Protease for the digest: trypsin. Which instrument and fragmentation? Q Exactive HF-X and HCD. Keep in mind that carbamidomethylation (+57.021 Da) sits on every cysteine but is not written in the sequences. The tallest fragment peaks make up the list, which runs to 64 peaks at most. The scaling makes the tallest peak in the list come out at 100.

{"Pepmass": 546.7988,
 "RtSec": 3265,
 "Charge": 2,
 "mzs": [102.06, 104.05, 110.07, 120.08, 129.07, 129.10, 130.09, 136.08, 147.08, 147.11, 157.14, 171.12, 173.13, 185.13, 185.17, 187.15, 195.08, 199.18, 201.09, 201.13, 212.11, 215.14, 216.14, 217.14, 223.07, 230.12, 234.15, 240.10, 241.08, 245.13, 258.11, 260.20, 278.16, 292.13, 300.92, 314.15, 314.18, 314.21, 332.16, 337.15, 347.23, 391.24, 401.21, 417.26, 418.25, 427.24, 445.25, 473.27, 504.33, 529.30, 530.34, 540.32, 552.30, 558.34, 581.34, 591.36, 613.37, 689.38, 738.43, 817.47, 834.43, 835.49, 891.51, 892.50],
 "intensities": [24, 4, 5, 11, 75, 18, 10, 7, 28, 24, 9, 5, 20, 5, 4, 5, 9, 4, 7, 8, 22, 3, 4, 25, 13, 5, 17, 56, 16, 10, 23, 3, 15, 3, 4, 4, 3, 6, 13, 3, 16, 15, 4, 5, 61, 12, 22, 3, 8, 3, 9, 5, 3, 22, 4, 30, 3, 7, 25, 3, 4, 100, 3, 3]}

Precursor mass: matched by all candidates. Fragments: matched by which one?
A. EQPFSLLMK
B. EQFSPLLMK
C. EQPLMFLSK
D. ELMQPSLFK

(A)

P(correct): 99%
Peak labels: 102.06 a1, 104.05 imm(M), 120.08 imm(F), 129.10 y1-H2O, 130.09 y1-NH3, 147.11 y1, 173.13 SL-CO internal, 201.13 SL internal, 217.14 PF-CO internal, 230.12 a2, 240.10 b2-H2O, 241.08 b2-NH3, 245.13 PF internal, 258.11 b2, 278.16 y2, 314.15 PFS-H2O internal, 314.21 SLL internal, 332.16 PFS internal, 337.15 b3-H2O, 391.24 y3, 418.25 y7^2, 445.25 PFSL internal, 473.27 y8-H2O^2, 504.33 y4, 558.34 PFSLL internal, 591.36 y5, 689.38 PFSLLM internal, 738.43 y6, 817.47 y7-H2O, 835.49 y7